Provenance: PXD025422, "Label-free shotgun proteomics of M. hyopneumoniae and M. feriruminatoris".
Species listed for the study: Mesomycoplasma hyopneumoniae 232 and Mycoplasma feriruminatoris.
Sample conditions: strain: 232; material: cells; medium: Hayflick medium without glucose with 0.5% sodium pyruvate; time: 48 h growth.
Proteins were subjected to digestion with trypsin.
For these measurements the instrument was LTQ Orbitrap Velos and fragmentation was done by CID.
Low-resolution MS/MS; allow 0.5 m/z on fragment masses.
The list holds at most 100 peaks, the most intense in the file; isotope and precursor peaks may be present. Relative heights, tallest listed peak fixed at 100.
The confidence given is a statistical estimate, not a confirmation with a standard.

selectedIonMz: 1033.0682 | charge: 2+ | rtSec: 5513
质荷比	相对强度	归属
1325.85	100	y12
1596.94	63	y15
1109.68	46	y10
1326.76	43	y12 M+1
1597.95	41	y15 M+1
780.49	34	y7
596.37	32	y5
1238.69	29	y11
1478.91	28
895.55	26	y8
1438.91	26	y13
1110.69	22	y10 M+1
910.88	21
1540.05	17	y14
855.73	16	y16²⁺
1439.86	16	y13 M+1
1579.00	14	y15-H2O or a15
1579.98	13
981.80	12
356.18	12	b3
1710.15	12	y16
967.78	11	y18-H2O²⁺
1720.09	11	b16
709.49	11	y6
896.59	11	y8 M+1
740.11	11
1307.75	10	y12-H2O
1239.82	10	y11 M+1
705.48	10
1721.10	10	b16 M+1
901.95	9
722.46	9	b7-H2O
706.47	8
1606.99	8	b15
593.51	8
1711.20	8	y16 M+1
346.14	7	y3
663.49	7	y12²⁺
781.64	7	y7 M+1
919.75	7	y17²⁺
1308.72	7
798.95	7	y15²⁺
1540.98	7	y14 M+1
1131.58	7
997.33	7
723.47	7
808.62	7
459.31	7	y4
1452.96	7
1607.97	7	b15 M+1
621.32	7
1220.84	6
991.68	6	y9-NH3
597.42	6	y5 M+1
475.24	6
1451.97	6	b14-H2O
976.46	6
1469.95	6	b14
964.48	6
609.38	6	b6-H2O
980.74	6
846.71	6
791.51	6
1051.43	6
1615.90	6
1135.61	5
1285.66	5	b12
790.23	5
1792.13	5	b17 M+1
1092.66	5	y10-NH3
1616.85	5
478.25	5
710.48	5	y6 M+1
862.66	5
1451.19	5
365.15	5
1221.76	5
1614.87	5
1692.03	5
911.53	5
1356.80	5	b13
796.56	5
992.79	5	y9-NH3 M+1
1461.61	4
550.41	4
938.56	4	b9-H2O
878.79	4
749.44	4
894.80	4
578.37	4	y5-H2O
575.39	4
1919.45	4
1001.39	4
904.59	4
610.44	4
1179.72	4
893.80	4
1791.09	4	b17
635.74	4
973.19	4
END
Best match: LNQIGTLSETLDAIHLAQK [99%]
Modified residues: none
Protein match: Enolase (eno, Q601S2)
Species: Mesomycoplasma hyopneumoniae
Measured neutral mass: 2064.122 Da